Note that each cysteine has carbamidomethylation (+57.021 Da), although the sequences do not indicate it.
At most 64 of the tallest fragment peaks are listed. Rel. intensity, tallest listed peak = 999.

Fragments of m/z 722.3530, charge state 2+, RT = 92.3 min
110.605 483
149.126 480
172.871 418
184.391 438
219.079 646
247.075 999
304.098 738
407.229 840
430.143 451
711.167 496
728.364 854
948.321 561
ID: DMVAWLGYTPYK
Certainty: 65%
Observed mass: 1442.691 Da
Fragment matches: 247.08 -> b2, 728.36 -> y6, 407.23 -> y3, 219.08 -> a2

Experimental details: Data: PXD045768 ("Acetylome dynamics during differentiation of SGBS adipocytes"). organism=Homo sapiens. The sample: strain: SGBS; material: differentiating adipocytes (cells); treatment: adipogenic differentiation; extract: acetyl-lysine immunoaffinity enriched peptides. Protease: trypsin. Instrument | Q Exactive HF.